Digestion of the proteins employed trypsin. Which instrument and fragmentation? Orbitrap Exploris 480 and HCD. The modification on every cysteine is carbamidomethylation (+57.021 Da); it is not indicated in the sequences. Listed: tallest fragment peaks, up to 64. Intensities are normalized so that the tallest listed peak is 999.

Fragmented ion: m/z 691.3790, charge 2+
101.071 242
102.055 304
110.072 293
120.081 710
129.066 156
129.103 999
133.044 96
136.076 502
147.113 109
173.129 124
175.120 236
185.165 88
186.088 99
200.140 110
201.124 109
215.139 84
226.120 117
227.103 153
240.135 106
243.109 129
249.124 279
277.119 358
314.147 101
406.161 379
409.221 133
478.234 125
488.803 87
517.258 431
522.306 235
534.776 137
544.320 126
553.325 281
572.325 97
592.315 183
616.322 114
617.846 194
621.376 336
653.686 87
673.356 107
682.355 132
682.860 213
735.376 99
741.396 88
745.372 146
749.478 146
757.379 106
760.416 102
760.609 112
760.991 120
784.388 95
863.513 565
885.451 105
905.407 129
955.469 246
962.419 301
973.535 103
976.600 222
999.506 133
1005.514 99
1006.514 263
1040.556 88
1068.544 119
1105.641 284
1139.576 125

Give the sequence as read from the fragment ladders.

The precursor m/z of 691.3790 at charge 2+ translates to a neutral mass of 1380.743 Da.

We read the y series from the C-terminus, starting from water plus a proton (19.018):
y1 175.120: +156.102 = R
y3 409.221: +234.101 = perhaps A + Y, or F + S, or H + P (order unknown)
y4 522.306: +113.085 = L/I
y5 621.376: +99.070 = V
y6 749.478: +128.102 = K
y7 863.513: +114.035 = N
y8 976.600: +113.087 = L/I
y9 1105.641: +129.041 = E
Last y ion to whole peptide (MH+): 276.11 = perhaps E + F (order unknown)

Take a proton (1.007) as the start and read the b series from the N-terminus:
b2 277.119: +276.112 = perhaps E + F (order unknown)
b3 406.161: +129.042 = E
b? 973.535: +567.374 = a gap of unknown composition
From the last b ion up to MH+ less water: 390.21 = a gap of unknown composition

These singly charged ions give only part of the sequence: <276.112>ELNKVL<234.101>R. Leu and Ile weigh the same, so both are written L.

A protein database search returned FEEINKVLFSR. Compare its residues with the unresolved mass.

The gap of 276.112 is FE, calculated 276.111.
The gap of 234.101 is FS, calculated 234.100.
Calculated mass 1380.740 Da; observed 1380.743 Da.

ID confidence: near certain, 99%
Annotated peaks: 102.055 [imm(E)], 120.081 [imm(F)], 175.120 [y1], 249.124 [a2], 277.119 [b2], 406.161 [b3], 409.221 [y3], 488.803 [y8++], 522.306 [y4], 544.320 [y9-H2O++], 553.325 [y9++], 617.846 [y10++], 621.376 [y5], 749.478 [y6], 863.513 [y7], 973.535 [b8], 976.600 [y8], 1105.641 [y9]